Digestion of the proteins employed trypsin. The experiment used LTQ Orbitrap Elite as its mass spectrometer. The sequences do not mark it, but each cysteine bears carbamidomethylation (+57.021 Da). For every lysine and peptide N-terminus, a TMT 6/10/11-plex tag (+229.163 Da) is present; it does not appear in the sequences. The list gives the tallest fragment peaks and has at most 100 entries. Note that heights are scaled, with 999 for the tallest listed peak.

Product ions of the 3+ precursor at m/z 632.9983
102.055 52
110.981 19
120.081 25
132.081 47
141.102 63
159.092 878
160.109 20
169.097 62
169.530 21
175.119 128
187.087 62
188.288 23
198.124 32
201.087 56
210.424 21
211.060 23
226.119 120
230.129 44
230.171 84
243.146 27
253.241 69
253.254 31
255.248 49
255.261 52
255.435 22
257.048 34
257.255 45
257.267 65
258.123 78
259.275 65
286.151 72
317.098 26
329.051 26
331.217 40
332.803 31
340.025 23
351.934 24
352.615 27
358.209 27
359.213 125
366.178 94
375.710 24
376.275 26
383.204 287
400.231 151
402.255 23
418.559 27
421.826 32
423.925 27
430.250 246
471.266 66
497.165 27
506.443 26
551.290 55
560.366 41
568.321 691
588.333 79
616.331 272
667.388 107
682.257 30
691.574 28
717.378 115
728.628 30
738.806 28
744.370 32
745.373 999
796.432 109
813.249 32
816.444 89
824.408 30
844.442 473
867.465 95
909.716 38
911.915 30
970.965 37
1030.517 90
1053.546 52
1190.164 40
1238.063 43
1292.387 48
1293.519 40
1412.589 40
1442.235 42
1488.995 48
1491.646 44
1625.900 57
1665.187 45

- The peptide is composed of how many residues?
  14 residues.

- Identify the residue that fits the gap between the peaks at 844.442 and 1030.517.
  With a residue mass of 186.079, tryptophan (W) matches the gap of 186.075.

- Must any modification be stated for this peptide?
  No reportable modification.

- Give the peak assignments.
  y1 (175.119), y3 (400.231), y4 (471.266), y5 (568.321), y6 (667.388), y7 (796.432), y8 (867.465), y9 (1053.546), b1 (359.213), b2 (430.250), b3 (616.331), b4 (745.373), b5 (844.442), b6 (1030.517), y2-NH3 (286.151), y3-NH3 (383.204), y5-NH3 (551.290), a1 (331.217), a2 (402.255), a3 (588.333), a4 (717.378), a5 (816.444), internal PA-CO (141.102), internal PA (169.097), internal PQ-CO (198.124), internal AE (201.087), internal PQ (226.119), internal AW-CO (230.129), internal AW (258.123), imm. E (102.055), imm. W (159.092), tag ion (230.171)

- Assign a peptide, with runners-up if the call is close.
  EAWEVWAEVPAPQR [almost certain]

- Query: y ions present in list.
  y1, y3, y4, y5, y6, y7, y8 and y9.